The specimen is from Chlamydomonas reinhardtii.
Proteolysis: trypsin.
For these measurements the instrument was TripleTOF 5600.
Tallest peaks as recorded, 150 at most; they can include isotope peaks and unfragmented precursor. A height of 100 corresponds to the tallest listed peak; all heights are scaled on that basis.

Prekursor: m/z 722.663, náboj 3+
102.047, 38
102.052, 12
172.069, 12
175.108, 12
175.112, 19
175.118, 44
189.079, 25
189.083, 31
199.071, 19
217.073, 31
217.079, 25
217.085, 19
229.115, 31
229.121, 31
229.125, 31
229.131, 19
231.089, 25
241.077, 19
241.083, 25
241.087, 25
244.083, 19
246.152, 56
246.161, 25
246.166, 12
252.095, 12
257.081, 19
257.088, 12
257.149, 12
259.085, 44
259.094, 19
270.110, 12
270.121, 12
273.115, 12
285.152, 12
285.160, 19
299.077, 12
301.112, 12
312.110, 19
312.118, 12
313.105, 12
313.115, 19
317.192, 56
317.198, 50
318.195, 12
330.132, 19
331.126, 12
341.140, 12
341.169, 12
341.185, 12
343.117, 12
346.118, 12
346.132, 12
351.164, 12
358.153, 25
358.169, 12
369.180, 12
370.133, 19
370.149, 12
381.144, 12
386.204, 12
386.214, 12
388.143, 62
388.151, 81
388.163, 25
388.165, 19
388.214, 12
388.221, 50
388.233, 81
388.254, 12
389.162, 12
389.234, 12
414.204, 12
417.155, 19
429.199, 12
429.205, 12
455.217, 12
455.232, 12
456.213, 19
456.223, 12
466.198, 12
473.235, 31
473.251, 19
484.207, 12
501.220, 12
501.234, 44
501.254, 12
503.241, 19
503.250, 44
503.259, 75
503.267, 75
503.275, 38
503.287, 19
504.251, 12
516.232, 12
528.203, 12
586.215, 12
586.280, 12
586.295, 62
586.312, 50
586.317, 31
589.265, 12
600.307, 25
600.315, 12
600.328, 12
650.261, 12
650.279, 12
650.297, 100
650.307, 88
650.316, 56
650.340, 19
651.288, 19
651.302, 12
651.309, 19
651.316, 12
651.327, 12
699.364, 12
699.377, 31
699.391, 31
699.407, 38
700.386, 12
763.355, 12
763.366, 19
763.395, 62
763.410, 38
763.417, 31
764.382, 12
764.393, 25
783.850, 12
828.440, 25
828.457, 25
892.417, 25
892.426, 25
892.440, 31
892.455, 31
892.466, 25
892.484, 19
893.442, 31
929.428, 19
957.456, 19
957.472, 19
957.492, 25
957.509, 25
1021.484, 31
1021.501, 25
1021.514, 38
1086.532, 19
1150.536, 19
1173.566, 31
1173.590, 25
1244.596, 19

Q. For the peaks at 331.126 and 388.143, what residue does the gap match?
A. A gap of 57.017 fits glycine (G), residue mass 57.021.

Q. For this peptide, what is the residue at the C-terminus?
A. R, that is, arginine.

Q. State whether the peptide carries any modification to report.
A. Modified: yes (oxidation on M15).

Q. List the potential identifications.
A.
- DTNGIVEEASEEELM[+15.9949]DAAAR | 99%

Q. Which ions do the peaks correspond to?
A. [(175.118, "y1"), (199.071, "b2-18"), (217.079, "b2"), (229.131, "y2-17"), (246.152, "y2"), (312.118, "int(EEA-18)"), (313.115, "b3-18"), (317.192, "y3"), (318.195, "y3 M+1"), (330.132, "int(EEA)"), (331.126, "b3"), (370.133, "b4-18"), (386.204, "int(TNGI)"), (388.143, "b4"), (388.233, "y4"), (389.234, "y4 M+1"), (429.199, "int(VEEA)"), (473.235, "a5"), (484.207, "b5-17"), (501.220, "int(EEEL)"), (501.234, "b5"), (503.259, "y5"), (586.295, "y6-64"), (600.307, "b6"), (650.297, "y6"), (699.377, "y7-64"), (700.386, "y7-64 M+1"), (763.366, "y7"), (892.417, "y8"), (929.428, "b9"), (957.456, "y9-64")]

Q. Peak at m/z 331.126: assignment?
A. m/z 331.126 represents b3, namely the first 3 residues (DTN), charge 1+.